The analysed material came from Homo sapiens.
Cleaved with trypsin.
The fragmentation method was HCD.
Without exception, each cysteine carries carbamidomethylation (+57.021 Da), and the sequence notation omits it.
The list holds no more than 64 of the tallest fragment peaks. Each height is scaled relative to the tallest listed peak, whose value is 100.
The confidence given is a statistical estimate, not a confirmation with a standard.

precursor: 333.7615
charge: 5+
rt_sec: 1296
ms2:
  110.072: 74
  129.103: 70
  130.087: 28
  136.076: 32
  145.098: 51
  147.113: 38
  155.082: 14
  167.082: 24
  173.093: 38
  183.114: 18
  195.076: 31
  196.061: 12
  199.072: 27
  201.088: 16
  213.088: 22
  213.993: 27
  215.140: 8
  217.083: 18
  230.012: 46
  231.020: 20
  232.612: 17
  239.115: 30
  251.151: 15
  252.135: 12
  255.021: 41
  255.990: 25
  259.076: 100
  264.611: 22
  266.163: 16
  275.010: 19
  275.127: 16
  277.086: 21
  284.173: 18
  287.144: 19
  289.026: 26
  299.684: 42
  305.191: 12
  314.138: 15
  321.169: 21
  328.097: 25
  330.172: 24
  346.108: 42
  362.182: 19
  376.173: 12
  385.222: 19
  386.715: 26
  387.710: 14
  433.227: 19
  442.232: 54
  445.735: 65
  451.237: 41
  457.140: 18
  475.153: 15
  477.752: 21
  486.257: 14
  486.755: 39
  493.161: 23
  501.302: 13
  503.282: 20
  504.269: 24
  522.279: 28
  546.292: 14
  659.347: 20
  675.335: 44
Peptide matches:
#1 EM[Oxidation]SEVTAELHHTHK (confidence 99%)
Mods: oxidation on M2
Calculated monoisotopic mass: 1663.7624 Da
Error: +5.2 ppm
Matched intensity: 44%
Cleavages seen: 10 of 13
Species: Homo sapiens
Order taken from the database: E1-M2, S3-E4, V5-T6
Assigned peaks:
imm H 110.072
y1-H2O 129.103
y1-NH3 130.087
y1 147.113
b2-CH4SO 213.088
b2-H2O 259.076
y2-H2O 266.163
b2 277.086
y2 284.173
y5-H2O++ 321.169
y5++ 330.172
b3-H2O 346.108
int HHT 376.173
y3 385.222
y6++ 386.715
y7-H2O++ 442.232
y7++ 451.237
b4-H2O 475.153
y8-H2O++ 477.752
y8++ 486.755
b4 493.161
y4-H2O 504.269
y4 522.279